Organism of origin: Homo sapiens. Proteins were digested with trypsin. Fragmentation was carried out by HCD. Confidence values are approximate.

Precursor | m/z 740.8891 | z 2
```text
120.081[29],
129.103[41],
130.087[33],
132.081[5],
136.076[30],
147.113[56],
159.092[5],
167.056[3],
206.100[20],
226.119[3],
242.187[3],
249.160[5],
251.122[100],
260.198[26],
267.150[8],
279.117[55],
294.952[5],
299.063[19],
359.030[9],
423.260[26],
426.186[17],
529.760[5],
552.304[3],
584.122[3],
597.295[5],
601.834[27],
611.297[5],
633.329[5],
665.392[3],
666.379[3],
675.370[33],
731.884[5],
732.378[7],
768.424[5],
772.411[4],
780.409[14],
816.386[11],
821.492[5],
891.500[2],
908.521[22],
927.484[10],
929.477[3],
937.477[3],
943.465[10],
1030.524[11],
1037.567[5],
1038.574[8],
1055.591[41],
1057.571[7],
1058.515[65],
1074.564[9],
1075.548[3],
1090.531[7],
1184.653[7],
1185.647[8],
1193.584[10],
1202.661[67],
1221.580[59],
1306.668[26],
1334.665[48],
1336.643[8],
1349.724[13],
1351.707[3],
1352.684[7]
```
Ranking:
#1 MFFFSRLEYLK	secure
Formula: C73H105N15O16S
Calculated monoisotopic mass: 1479.7584 Da
Mass error: +3.5 ppm
Cleavages seen: 10 of 10
Protein: rRNA methyltransferase 3, mitochondrial (MRM3, Q9HC36)
Protein positions: 143-153
Organism: Homo sapiens
Residues whose order the peaks leave open: none
Annotation: 147.11 [y1 +K], 260.20 [y2 +L], 423.26 [y3 +Y], 552.30 [y4 +E], 665.39 [y5 +L], 821.49 [y6 +R], 908.52 [y7 +S], 1055.59 [y8 +F], 1202.66 [y9 +F], 601.83 [y9++], 1349.72 [y10 +F], 675.37 [y10++], 279.12 [b2 +MF], 426.19 [b3 +F], 816.39 [b6 +FSR], 929.48 [b7 +L], 1058.52 [b8 +E], 529.76 [b8++], 1221.58 [b9 +Y], 611.30 [b9++], 1334.67 [b10 +L], 129.10 [y1-H2O], 130.09 [y1-NH3], 242.19 [y2-H2O], 891.50 [y7-NH3], 1038.57 [y8-NH3], 1184.65 [y9-H2O], 251.12 [a2], 1030.52 [a8], 1193.58 [a9], 1306.67 [a10], 731.88 [precursor-H2O++], 732.38 [precursor-NH3++], 120.08 [F immonium], 136.08 [Y immonium], 1185.65 [y9-H2O M+1]